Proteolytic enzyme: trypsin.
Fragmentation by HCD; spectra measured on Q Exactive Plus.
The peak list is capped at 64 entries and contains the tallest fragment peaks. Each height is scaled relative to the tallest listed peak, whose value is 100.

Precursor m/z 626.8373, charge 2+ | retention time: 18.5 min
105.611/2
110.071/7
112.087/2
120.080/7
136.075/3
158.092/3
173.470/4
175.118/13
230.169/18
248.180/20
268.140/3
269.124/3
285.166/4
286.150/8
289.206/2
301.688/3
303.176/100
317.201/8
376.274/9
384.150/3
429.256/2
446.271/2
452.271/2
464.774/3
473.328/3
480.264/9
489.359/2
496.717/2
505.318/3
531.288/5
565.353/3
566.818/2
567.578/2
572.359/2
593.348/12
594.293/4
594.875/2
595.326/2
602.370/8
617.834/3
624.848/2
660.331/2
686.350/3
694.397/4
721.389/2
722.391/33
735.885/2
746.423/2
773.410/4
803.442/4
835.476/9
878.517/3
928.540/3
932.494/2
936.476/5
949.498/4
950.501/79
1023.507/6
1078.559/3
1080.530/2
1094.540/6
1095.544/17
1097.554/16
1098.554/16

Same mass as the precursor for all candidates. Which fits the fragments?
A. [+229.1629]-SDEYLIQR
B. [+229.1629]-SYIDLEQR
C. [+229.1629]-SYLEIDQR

The answer is [+229.1629]-SYLEIDQR, option C.

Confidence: 99%
Fragment annotation: y1 at 175.12; y2 at 303.18; y4 at 531.29; y5 at 660.33; y6 at 773.41; y7 at 936.48; b1 at 317.20; b2 at 480.26; b3 at 593.35; b4 at 722.39; b5 at 835.48; b6 at 950.50; b7 at 1078.56; y1-NH3 at 158.09; y2-H2O at 285.17; y2-NH3 at 286.15; b6-H2O at 932.49; a1 at 289.21; a2 at 452.27; a3 at 565.35; a4 at 694.40; parent-H2O^2 at 617.83; imm R-NH3 at 112.09; imm Y at 136.08; intact tag at 230.17